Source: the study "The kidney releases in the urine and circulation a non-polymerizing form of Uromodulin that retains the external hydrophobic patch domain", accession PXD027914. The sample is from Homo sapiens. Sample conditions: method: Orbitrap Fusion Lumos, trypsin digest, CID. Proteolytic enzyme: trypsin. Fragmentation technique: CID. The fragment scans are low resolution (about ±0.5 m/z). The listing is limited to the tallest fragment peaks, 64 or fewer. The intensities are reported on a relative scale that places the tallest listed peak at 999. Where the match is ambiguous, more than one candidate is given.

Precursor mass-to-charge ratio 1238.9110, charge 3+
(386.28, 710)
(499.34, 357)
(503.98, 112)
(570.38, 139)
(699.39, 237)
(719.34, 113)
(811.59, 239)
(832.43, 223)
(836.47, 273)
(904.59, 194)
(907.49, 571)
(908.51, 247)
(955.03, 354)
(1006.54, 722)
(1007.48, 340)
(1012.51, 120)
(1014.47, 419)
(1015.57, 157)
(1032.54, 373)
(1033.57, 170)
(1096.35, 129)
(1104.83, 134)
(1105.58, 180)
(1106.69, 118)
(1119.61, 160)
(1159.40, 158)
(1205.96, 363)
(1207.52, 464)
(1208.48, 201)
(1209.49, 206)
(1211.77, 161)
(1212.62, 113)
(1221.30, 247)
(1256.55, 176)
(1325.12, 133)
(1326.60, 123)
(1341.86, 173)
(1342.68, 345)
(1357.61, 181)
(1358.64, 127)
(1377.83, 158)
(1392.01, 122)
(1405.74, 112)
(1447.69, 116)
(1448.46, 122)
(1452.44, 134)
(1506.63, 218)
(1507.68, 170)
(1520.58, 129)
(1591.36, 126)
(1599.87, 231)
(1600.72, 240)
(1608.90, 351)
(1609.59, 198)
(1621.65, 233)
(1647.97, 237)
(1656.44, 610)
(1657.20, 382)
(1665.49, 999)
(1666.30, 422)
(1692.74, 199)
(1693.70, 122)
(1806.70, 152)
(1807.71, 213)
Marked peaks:
* 386.28 = y3
* 499.34 = y4
* 503.98 = y9²⁺
* 570.38 = y5
* 699.39 = y6
* 719.34 = b6
* 811.59 = y14²⁺
* 832.43 = b7
* 836.47 = y7
* 904.59 = y16²⁺
* 907.49 = y8
* 908.51 = y8+i
* 955.03 = y17²⁺
* 1006.54 = y9
* 1007.48 = y9+i
* 1014.47 = b9-H2O
* 1015.57 = b9-H2O+i
* 1032.54 = b9
* 1033.57 = b9+i
* 1105.58 = y10
* 1106.69 = y10+i
* 1119.61 = b10
* 1221.30 = b21-H2O²⁺
* 1256.55 = y11
* 1357.61 = y12
* 1358.64 = y12+i
* 1377.83 = b12
* 1392.01 = y24²⁺
* 1506.63 = b13
* 1507.68 = b13+i
* 1520.58 = y13
* 1599.87 = b28-H2O²⁺
* 1608.90 = b28²⁺
* 1621.65 = y14
* 1656.44 = b29-H2O²⁺
* 1665.49 = b29²⁺
* 1692.74 = b14
* 1693.70 = b14+i
* 1806.70 = b15
* 1807.71 = y16
Call: YFAHSILTVSEEEWNTGETYTC(+47.98)VVAHEALPNR [90%]
Mods: trioxidation on C22
Elemental formula: C163H240N42O56S
Theoretical neutral mass: 3713.6944 Da
Bonds covered: 22 of 31
Residues the ladder does not order: Y1-I6, G17-E18, P30-R32